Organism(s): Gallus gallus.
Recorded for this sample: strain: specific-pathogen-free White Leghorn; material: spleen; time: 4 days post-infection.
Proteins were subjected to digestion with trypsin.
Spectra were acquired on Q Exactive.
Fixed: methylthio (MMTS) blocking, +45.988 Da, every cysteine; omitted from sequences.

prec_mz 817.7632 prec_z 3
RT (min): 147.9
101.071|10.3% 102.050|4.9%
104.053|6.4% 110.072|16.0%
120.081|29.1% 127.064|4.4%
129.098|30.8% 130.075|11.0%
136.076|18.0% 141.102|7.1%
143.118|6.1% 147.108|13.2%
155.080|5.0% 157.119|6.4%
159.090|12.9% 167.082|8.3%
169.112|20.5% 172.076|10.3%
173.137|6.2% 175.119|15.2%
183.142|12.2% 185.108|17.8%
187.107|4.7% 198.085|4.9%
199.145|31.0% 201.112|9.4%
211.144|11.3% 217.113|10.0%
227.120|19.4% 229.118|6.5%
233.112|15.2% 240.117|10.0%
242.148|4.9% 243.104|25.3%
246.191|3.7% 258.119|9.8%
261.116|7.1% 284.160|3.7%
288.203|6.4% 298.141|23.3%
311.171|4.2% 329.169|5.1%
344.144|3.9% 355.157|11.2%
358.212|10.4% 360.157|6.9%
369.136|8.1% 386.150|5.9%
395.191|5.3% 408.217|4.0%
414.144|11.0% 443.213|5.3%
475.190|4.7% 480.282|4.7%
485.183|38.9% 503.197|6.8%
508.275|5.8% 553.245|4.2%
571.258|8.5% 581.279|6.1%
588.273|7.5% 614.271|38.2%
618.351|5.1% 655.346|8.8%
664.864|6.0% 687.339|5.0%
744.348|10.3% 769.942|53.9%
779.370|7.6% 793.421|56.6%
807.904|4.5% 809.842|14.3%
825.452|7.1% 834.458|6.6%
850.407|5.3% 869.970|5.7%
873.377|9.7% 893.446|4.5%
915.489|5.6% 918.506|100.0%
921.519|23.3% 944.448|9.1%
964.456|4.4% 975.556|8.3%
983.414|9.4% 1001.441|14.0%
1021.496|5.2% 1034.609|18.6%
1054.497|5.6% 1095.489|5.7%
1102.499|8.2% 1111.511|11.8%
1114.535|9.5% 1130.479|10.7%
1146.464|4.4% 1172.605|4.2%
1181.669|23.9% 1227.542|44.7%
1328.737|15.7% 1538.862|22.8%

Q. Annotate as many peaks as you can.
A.
| m/z | ion |
|---|---|
| 104.053 | imm(M) |
| 120.081 | imm(F) |
| 136.076 | imm(Y) |
| 175.119 | y1 |
| 288.203 | y2 |
| 298.141 | int. PAE |
| 358.212 | int. PLF |
| 395.191 | int. PAEP |
| 414.144 | b4-H2O |
| 485.183 | b5-H2O |
| 503.197 | b5 |
| 508.275 | int. PAEPL |
| 655.346 | int. PAEPLF |
| 664.864 | y11^2 |
| 769.942 | y13^2 |
| 793.421 | y7 |
| 825.452 | y14-H2O^2 |
| 834.458 | y14^2 |
| 869.970 | y15^2 |
| 918.506 | y16^2 |
| 921.519 | y8 |
| 1034.609 | y9 |
| 1181.669 | y10 |
| 1328.737 | y11 |
| 1538.862 | y13 |

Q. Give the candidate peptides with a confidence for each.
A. {"EMGNALPAEPLFFLKPSSAYLR": "99%"}

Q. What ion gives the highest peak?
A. m/z 918.506 corresponds to y16^2, i.e. the last 16 residues (PAEPLFFLKPSSAYLR), charge 2+.

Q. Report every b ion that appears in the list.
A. b5.

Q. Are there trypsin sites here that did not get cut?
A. Zero missed sites.

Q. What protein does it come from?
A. Oxaloacetate tautomerase FAHD1, mitochondrial (FAHD1, F1NXZ7), residues 30 to 51.